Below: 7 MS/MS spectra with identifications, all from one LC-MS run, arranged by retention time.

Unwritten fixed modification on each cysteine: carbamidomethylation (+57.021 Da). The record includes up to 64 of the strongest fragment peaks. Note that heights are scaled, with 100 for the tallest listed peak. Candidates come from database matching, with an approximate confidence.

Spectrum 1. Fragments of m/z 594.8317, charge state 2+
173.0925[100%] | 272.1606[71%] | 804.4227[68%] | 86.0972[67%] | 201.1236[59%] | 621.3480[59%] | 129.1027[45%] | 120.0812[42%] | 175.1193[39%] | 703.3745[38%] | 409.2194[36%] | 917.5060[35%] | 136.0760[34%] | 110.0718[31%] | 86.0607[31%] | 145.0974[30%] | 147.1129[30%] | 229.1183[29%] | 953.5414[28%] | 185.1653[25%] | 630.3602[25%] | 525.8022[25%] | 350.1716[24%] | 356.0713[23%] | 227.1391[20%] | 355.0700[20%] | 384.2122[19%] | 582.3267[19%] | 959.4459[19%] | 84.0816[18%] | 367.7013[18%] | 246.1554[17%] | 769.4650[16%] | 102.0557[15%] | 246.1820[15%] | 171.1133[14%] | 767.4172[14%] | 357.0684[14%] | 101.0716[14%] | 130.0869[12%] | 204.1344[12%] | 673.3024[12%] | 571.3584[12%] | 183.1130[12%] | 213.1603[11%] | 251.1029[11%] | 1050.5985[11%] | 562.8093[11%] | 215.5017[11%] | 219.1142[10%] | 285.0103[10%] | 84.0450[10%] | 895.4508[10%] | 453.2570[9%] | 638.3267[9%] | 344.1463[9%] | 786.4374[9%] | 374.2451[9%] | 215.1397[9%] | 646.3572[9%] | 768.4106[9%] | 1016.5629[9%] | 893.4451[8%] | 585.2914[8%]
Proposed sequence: TAVITGGNTGLGK (very strong)
Formula: C50H89N15O18
Calculated mass: 1187.6510 Da
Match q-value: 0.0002
Source protein: Uncharacterized protein (Esi_0003_0072, D7FVW4)
Order not fixed by the main ion series: T1-A2, G7-L11
Annotated peaks: 173.0925 -> b2, 272.1606 -> b3, 804.4227 -> y9, 86.0972 -> immonium L/I, 129.1027 -> y1-H2O, 703.3745 -> y8, 917.5060 -> y10, 145.0974 -> a2, 147.1129 -> y1, 582.3267 -> b7-H2O, 84.0816 -> immonium K-NH3, 130.0869 -> y1-NH3, 204.1344 -> y2, 646.3572 -> y7

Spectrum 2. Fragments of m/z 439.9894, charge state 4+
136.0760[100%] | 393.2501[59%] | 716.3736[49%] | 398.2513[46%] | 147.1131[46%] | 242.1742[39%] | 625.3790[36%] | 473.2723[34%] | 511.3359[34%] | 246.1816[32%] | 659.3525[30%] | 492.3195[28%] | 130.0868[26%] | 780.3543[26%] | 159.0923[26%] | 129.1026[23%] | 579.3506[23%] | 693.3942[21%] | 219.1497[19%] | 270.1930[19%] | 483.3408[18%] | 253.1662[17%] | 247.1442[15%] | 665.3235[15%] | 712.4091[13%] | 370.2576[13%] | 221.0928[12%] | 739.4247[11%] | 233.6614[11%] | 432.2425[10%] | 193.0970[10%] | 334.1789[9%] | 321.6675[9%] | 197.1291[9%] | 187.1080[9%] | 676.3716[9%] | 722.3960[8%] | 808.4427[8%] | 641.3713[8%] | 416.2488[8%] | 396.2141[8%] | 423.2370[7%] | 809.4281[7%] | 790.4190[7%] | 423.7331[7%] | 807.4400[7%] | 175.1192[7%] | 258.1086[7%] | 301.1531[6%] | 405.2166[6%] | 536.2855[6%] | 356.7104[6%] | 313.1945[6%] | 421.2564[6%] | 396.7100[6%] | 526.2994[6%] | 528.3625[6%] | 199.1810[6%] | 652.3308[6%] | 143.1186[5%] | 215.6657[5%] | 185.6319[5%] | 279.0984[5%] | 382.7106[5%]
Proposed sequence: QVQGLYDAAVAAGHTKK (strong)
Formula: C77H125N23O24
Calculated mass: 1755.9268 Da
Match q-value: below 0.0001
Source protein: Triose or hexose phosphate / phosphate translocator (Esi_0028_0030, D8LJY5)
Order not fixed by the main ion series: Q1-L5, Y6-V10, A12-K16
Annotated peaks: 136.0760 -> immonium Y, 147.1131 -> y1, 130.0868 -> y1-NH3, 129.1026 -> y1-H2O, 712.4091 -> y7, 641.3713 -> y6, 356.7104 -> y7^2, 526.2994 -> b5
Apparently also in the isolation window: LRQINNSVFVK (3+), giving 246.1816 -> y2, 270.1930 -> b2, 393.2501 -> y3, 398.2513 -> b3, 492.3195 -> y4, 511.3359 -> b4, 579.3506 -> y5, 625.3790 -> b5, 693.3942 -> y6, 739.4247 -> b6, 807.4400 -> y7

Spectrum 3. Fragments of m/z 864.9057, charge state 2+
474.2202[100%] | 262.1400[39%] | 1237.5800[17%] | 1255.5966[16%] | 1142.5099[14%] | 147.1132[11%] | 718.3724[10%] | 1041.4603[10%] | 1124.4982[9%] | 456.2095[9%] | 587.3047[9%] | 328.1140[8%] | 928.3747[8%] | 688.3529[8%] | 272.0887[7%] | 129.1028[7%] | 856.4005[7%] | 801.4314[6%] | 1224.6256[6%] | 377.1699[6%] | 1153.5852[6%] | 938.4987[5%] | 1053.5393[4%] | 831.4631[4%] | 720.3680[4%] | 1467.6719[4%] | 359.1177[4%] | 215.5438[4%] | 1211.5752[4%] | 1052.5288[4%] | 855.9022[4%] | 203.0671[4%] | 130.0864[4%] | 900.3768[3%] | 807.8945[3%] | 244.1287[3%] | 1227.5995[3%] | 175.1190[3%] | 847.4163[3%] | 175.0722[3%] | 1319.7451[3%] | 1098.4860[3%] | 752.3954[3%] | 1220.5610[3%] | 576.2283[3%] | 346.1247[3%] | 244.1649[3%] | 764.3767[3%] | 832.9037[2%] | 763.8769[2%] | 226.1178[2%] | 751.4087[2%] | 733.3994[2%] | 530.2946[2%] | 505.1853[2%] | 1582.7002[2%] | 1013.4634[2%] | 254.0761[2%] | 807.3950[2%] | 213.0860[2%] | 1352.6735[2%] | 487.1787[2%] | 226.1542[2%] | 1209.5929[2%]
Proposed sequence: DSSSQATNHLTIPDDK (very strong)
Formula: C70H113N21O30
Calculated mass: 1727.7962 Da
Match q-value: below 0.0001
Source protein: K Homology domain-containing protein (Esi_0159_0027, D7FLD4)
Order not fixed by the main ion series: none
Annotated peaks: 474.2202 -> y4, 262.1400 -> y2, 1237.5800 -> b12-H2O, 1255.5966 -> b12, 1142.5099 -> b11, 147.1132 -> y1, 1041.4603 -> b10, 1124.4982 -> b11-H2O, 456.2095 -> y4-H2O, 587.3047 -> y5, 328.1140 -> int(PDD), 928.3747 -> b9, 688.3529 -> y6, 272.0887 -> b3-H2O, 129.1028 -> y1-H2O, 856.4005 -> precursor-NH3^2, 801.4314 -> y7, 1224.6256 -> y11, 377.1699 -> y3, 1153.5852 -> y10, 938.4987 -> y8, 1053.5393 -> y9 13C, 720.3680 -> y13^2, 1467.6719 -> b14, 359.1177 -> b4-H2O, 1052.5288 -> y9, 855.9022 -> precursor-H2O^2, 203.0671 -> b2, 130.0864 -> y1-NH3, 900.3768 -> a9, 807.8945 -> y15^2 13C, 244.1287 -> y2-H2O, 1227.5995 -> a12, 175.0722 -> a2, 576.2283 -> b6, 764.3767 -> y14^2 13C, 763.8769 -> y14^2, 505.1853 -> b5, 1582.7002 -> b15, 1013.4634 -> a10, 807.3950 -> y15^2, 213.0860 -> int(PD), 1352.6735 -> y12, 487.1787 -> b5-H2O

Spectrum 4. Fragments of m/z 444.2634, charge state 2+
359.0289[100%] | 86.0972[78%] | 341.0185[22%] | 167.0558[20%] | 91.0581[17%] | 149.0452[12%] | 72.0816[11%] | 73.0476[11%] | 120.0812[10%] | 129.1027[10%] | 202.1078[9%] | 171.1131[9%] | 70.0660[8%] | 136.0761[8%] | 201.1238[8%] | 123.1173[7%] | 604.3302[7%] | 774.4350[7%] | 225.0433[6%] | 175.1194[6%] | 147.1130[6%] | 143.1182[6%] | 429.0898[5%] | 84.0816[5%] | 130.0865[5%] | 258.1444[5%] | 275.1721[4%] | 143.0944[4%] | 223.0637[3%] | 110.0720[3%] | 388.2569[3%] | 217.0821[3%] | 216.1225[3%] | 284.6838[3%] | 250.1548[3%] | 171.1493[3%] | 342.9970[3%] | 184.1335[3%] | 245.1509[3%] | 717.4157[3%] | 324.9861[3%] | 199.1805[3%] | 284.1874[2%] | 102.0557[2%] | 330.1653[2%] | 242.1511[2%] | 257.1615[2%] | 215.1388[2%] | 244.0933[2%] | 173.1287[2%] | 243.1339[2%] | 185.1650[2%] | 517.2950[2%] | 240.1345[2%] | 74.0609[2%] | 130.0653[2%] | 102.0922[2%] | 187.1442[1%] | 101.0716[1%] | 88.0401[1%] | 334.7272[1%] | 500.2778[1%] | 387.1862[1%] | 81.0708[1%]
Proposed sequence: LGLSELQK (very strong)
Formula: C39H70N10O13
Calculated mass: 886.5124 Da
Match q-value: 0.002
Source protein: Saposin B-type domain-containing protein (Esi_0052_0007, D8LP04)
Order not fixed by the main ion series: none
Annotated peaks: 86.0972 -> immonium L/I, 129.1027 -> y1-H2O, 171.1131 -> b2, 604.3302 -> y5, 774.4350 -> y7, 147.1130 -> y1, 143.1182 -> a2, 84.0816 -> immonium K-NH3, 130.0865 -> y1-NH3, 258.1444 -> y2-NH3, 275.1721 -> y2, 388.2569 -> y3, 717.4157 -> y6, 102.0557 -> immonium E, 330.1653 -> int(LSE), 257.1615 -> y2-H2O, 517.2950 -> y4, 101.0716 -> immonium Q, 500.2778 -> b5, 387.1862 -> int(GLSE)

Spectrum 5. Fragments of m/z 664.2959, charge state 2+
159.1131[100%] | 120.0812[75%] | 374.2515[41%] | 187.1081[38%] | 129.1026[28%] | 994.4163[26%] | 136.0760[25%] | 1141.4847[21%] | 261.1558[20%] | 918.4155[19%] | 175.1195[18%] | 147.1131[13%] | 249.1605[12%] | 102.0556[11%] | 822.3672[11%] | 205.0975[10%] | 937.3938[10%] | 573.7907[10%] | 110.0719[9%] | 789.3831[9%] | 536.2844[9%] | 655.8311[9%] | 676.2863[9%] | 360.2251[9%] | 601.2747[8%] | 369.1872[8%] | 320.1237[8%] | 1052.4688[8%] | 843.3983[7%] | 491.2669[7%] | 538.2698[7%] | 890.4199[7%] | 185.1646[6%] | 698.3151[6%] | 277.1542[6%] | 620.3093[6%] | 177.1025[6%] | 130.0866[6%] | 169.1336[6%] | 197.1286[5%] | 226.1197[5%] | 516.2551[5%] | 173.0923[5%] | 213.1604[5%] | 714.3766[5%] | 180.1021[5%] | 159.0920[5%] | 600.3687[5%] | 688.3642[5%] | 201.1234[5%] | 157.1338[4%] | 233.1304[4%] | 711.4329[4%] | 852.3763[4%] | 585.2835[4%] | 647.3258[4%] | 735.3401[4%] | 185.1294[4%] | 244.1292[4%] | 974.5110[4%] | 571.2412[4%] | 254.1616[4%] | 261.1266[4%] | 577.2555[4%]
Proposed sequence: SVFGDSDEMVNK (very strong)
Formula: C55H86N14O22S
Calculated mass: 1326.5762 Da
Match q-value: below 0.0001
Source protein: Triosephosphate isomerase (TPI, D7FSR6)
Order not fixed by the main ion series: S1-V2
Annotated peaks: 159.1131 -> a2, 120.0812 -> immonium F, 187.1081 -> b2, 129.1026 -> y1-H2O, 994.4163 -> y9, 1141.4847 -> y10, 261.1558 -> y2, 147.1131 -> y1, 102.0556 -> immonium E, 822.3672 -> y7, 205.0975 -> int(FG), 937.3938 -> y8, 360.2251 -> y3, 320.1237 -> int(FGD), 491.2669 -> y4, 620.3093 -> y5, 177.1025 -> int(FG-CO), 130.0866 -> y1-NH3, 735.3401 -> y6, 244.1292 -> y2-NH3, 571.2412 -> y10^2

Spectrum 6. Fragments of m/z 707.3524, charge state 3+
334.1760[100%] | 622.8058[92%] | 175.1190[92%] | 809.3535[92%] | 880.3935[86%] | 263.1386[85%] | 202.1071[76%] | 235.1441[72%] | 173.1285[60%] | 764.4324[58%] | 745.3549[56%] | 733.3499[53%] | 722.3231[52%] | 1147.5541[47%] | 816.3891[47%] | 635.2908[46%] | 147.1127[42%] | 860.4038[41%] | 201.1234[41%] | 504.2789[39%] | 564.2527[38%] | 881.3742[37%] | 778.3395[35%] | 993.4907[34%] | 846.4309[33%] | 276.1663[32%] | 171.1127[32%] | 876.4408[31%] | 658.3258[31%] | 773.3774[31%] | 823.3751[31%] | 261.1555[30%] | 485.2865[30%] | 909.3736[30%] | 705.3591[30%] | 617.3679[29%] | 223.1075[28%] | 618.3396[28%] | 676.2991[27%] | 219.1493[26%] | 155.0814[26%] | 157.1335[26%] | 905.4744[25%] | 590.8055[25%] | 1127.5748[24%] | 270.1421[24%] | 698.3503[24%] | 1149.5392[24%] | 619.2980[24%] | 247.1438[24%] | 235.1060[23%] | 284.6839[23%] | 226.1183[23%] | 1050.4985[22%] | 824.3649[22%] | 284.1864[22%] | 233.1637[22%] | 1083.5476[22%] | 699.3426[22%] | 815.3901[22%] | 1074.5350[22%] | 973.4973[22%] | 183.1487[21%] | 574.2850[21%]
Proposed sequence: VYAIGDVTGPPGLASSAQM[Oxidation]GGR (very strong)
Formula: C90H146N26O31S
Calculated mass: 2119.0368 Da
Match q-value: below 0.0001
Source protein: Soluble pyridine nucleotide transhydrogenase (Esi_0014_0002, D8LER9)
Order not fixed by the main ion series: V1-Y2, I4-G5, V7-G9, Q18-G21
Annotated peaks: 334.1760 -> b3, 622.8058 -> y13^2, 175.1190 -> y1, 809.3535 -> y8, 880.3935 -> y9, 263.1386 -> b2, 235.1441 -> a2, 173.1285 -> int(VT-CO), 745.3549 -> y8-CH4SO, 722.3231 -> y7, 1147.5541 -> y12, 816.3891 -> y9-CH4SO, 635.2908 -> y6, 201.1234 -> int(VT), 504.2789 -> b5, 564.2527 -> y5, 993.4907 -> y10, 171.1127 -> int(IG), 876.4408 -> b9, 658.3258 -> y7-CH4SO, 155.0814 -> int(GP), 590.8055 -> y13-CH4SO^2, 1127.5748 -> b12, 619.2980 -> b6, 235.1060 -> int(YA), 1050.4985 -> y11, 1083.5476 -> y12-CH4SO, 973.4973 -> b10, 574.2850 -> y12^2

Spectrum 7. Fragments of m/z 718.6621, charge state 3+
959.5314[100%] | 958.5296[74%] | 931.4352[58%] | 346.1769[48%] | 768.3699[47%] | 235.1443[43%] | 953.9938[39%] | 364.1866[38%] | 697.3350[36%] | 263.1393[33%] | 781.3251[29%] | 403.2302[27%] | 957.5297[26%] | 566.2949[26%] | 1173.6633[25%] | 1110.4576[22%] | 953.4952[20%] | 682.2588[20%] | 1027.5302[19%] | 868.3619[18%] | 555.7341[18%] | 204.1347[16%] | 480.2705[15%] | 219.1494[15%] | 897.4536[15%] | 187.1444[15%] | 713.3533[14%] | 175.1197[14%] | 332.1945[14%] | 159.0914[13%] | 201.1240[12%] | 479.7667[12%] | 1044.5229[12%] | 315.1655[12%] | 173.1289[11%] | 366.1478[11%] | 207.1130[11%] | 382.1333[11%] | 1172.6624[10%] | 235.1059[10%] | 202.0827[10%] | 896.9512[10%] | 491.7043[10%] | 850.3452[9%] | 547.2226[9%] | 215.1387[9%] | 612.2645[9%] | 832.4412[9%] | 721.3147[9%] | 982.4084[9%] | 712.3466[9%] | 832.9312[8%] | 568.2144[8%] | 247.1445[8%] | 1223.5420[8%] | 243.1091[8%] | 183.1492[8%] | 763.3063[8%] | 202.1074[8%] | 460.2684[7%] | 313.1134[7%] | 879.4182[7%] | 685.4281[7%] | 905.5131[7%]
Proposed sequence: EDHWNVSNQLYAMYAQGK (very strong)
Formula: C95H136N26O30S
Calculated mass: 2152.9636 Da
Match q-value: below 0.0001
Source protein: Vacuolar proton pump subunit B (Esi_0111_0009, D8LCT6)
Order not fixed by the main ion series: E1-H3, G17-K18
Annotated peaks: 931.4352 -> y8, 768.3699 -> y7, 697.3350 -> y6, 781.3251 -> b6, 403.2302 -> y4, 566.2949 -> y5, 1110.4576 -> b9, 682.2588 -> b5, 868.3619 -> b7, 555.7341 -> b9^2, 204.1347 -> y2, 332.1945 -> y3, 159.0914 -> immonium W, 1044.5229 -> y9, 315.1655 -> y3-NH3, 366.1478 -> int(YAM), 382.1333 -> b3, 491.7043 -> b8^2, 850.3452 -> b7-H2O, 547.2226 -> b9-NH3^2, 982.4084 -> b8, 568.2144 -> b4, 1223.5420 -> b10, 763.3063 -> b6-H2O

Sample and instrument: Origin (species): Ectocarpus siliculosus. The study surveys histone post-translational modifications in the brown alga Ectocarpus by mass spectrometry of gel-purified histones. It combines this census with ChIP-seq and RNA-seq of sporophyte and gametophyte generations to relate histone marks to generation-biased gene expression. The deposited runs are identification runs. Conditions of this sample: strain: Ec32; material: histones from isolated nuclei; extract: acid-extracted histones, SDS-PAGE gel band, protease digest. Proteins were proteolysed with trypsin. Fragmentation by HCD; spectra measured on Q Exactive HF-X.